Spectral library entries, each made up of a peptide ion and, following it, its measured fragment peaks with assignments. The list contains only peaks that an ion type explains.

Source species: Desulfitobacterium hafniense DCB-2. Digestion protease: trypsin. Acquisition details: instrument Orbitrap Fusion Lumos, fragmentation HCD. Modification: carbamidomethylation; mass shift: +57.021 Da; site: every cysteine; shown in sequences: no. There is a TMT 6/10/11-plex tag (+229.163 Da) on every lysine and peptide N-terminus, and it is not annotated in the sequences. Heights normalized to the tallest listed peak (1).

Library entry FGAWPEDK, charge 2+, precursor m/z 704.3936
1. 120.082; 0.029 imm F
2. 159.093; 0.098 imm W
3. 199.109; 0.019 PE-CO internal
4. 227.104; 0.018 PE internal
5. 230.172; 1.000 intact tag
6. 342.132; 0.050 PED internal
7. 349.247; 0.161 a1
8. 376.279; 0.516 y1
9. 377.242; 0.179 b1
10. 406.270; 0.031 a2
11. 434.264; 0.324 b2
12. 477.307; 0.340 a3
13. 491.307; 0.150 y2
14. 505.302; 0.665 b3
15. 528.213; 0.017 WPED internal
16. 620.350; 0.062 y3
17. 663.387; 0.401 a4
18. 691.382; 0.335 b4
19. 699.394; 0.028 y4-H2O
20. 717.404; 0.913 y4
21. 886.458; 0.038 y5-NH3
22. 889.483; 0.026 a6
23. 903.484; 0.164 y5
24. 917.477; 0.045 b6
25. 974.521; 0.040 y6
26. 1031.544; 0.128 y7
27. 1032.507; 0.160 b7
Confidence in the match: 99%

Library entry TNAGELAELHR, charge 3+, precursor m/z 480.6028
1. 102.056; 0.139 imm E
2. 110.072; 0.168 imm H
3. 157.135; 0.039 LA-CO internal
4. 158.094; 0.067 y1-NH3
5. 173.094; 0.039 AE-CO internal
6. 175.121; 0.406 y1
7. 185.130; 0.031 LA internal
8. 187.073; 0.081 GE internal
9. 201.089; 0.046 AE internal
10. 230.173; 0.121 intact tag
11. 251.153; 0.059 LH internal
12. 268.653; 0.047 y4-H2O²⁺
13. 295.154; 0.131 y2-NH3
14. 303.226; 0.027 a1
15. 312.181; 0.160 y2
16. 313.178; 0.029 y5²⁺
17. 314.174; 0.026 ELA internal
18. 331.221; 0.101 b1
19. 380.197; 0.029 ELH internal
20. 408.239; 0.050 y3-NH3
21. 417.270; 0.046 a2
22. 425.266; 0.306 y3
23. 445.266; 0.612 b2
24. 451.235; 0.028 AELH internal
25. 488.308; 0.136 a3
26. 516.303; 0.254 b3
27. 536.299; 0.051 y4-H2O
28. 545.331; 0.048 a4
29. 554.310; 0.373 y4
30. 556.299; 0.034 b4-NH3
31. 573.325; 0.605 b4
32. 608.321; 0.048 y5-NH3
33. 625.347; 0.651 y5
34. 674.374; 0.383 a5
35. 685.343; 0.031 b5-NH3
36. 702.369; 1.000 b5
37. 738.432; 0.219 y6
38. 787.458; 0.028 a6
39. 815.454; 0.104 b6
40. 867.476; 0.046 y7
41. 886.491; 0.034 b7
42. 924.498; 0.029 y8
43. 1015.535; 0.029 b8
Confidence in the match: 99%

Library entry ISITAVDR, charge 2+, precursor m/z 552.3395
1. 112.088; 0.053 imm R-NH3
2. 158.094; 0.130 y1-NH3
3. 173.094; 0.042 TA internal
4. 173.130; 0.051 SI-CO internal
5. 175.121; 1.000 y1
6. 201.125; 0.049 SI internal
7. 230.172; 0.811 intact tag
8. 273.122; 0.200 y2-NH3
9. 284.163; 0.041 SIT-H2O internal
10. 290.149; 0.053 y2
11. 302.174; 0.053 SIT internal
12. 315.262; 0.208 a1
13. 343.258; 0.226 b1
14. 372.191; 0.067 y3-NH3
15. 373.212; 0.058 SITA internal
16. 430.291; 0.262 b2
17. 460.256; 0.058 y4
18. 515.381; 0.086 a3
19. 525.365; 0.038 b3-H2O
20. 543.335; 0.073 precursor-H2O²⁺
21. 543.375; 0.217 b3
22. 561.304; 0.089 y5
23. 626.413; 0.162 b4-H2O
24. 644.424; 0.364 b4
25. 674.389; 0.081 y6
26. 687.466; 0.055 a5
27. 697.451; 0.108 b5-H2O
28. 715.462; 0.398 b5
29. 761.422; 0.444 y7
30. 814.531; 0.109 b6
31. 929.558; 0.271 b7
Confidence in the match: 99%